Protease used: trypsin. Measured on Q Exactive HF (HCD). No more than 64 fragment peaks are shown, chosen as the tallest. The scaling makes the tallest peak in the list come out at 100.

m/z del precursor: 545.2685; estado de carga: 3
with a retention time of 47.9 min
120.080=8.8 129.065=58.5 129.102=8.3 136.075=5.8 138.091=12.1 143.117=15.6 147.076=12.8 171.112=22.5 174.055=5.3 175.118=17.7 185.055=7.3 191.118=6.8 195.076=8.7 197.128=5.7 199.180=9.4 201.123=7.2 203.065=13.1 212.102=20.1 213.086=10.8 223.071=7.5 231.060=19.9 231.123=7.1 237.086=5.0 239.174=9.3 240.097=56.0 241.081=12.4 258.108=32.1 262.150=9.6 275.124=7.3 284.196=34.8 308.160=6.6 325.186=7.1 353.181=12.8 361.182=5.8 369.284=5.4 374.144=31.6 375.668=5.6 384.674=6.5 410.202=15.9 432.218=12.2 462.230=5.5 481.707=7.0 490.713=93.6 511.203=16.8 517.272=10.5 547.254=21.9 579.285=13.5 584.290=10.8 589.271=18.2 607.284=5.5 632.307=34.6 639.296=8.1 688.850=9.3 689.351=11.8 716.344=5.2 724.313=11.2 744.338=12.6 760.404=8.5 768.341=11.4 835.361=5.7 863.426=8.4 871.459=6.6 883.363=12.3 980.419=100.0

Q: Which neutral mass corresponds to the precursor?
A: From (m/z − 1.00728) × 3 we get 1632.784 Da.

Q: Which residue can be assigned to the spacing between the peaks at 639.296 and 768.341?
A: The peaks are 129.045 apart, matching glutamate (E) with residue mass 129.043.

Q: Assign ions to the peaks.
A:
- 237.086: y1 +W[Dioxidation]
- 374.144: y2 +H
- 511.203: y3 +H
- 639.296: y4 +K
- 768.341: y5 +E
- 384.674: y5(2+)
- 883.363: y6 +D
- 980.419: y7 +P
- 490.713: y7(2+)
- 547.254: y8(2+) +I
- 632.307: y10(2+) +GL
- 688.850: y11(2+) +I
- 258.108: b2 +EQ
- 375.668: y5-18(2+)
- 481.707: y7-18(2+)
- 240.097: b2-18
- 241.081: b2-17
- 353.181: b3-18
- 410.202: b4-18
- 143.117: internal IG-28
- 171.112: internal IG
- 213.086: internal PD
- 275.124: internal HH
- 284.196: internal IGL
- 607.284: internal PDEKH
- 744.338: internal PDEKHH
- 689.351: y11(2+) M+1

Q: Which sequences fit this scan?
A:
1. EQIGLIPDEKHHW[Dioxidation], probability 0.90

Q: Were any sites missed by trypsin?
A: Cleavage did not occur after K10; the total is 1.